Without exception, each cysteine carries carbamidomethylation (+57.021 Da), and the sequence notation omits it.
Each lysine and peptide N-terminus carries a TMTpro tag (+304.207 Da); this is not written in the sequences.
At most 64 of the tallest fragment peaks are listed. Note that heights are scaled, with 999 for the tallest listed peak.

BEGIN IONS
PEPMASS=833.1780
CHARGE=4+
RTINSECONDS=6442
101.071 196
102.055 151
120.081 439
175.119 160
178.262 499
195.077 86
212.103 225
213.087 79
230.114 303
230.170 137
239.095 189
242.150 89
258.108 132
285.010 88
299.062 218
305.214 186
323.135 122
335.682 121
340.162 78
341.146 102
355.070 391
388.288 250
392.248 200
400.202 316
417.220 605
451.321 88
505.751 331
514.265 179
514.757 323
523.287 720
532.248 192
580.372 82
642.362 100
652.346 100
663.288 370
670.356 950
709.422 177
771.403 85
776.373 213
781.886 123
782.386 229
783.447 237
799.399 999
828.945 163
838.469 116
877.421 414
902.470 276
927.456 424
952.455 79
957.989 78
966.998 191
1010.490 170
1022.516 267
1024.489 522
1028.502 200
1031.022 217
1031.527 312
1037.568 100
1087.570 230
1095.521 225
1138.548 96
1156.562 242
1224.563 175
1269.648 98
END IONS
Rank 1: SMFEQTQIQEFKEAFTIMDQNR
Estimated confidence: firm, 99%
Elemental formula: C134[13C]14H231N33[15N]4O45S2
Calculated mass: 3328.6717 Da
Explained intensity: 71%
Backbone bonds with an ion: 20 of 21
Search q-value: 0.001
Protein: Myosin regulatory light chain 2, ventricular/cardiac muscle isoform (Myl2, P51667)
Protein positions: 19-40
Protein's organism: Mus musculus
Neutral mass: 3328.683 Da
Order taken from the database: Q20-N21
Matched peaks: 101.071: imm. Q, 102.055: imm. E, 120.081: imm. F, 175.119: y1, 212.103: QT-H2O internal, 230.114: QT internal, 242.150: QI internal, 258.108: EQ internal, 305.214: whole tag, 392.248: b1, 417.220: y3, 523.287: b2, 532.248: y4, 642.362: a3, 652.346: b3-H2O, 663.288: y5, 670.356: b3, 709.422: EFK internal, 771.403: a4, 776.373: y6, 799.399: b4, 828.945: y11^2, 838.469: EFKE internal, 877.421: y7, 902.470: y12^2, 927.456: b5, 957.989: y13-H2O^2, 966.998: y13^2, 1010.490: b6-H2O, 1022.516: y14-NH3^2, 1024.489: y8, 1028.502: b6, 1031.022: y14^2, 1031.527: y14^2 13C, 1087.570: y15^2, 1095.521: y9, 1138.548: b7-H2O, 1156.562: b7, 1224.563: y10, 1269.648: b8

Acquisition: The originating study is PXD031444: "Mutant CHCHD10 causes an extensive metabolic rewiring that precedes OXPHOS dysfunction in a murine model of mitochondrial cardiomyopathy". The biological material was derived from Mus musculus. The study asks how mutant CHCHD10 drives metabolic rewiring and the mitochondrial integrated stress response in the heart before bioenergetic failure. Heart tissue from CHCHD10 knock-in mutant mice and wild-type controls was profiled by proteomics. Experimental condition: material: heart. The protease here was trypsin. Acquired on Orbitrap Fusion Lumos with HCD.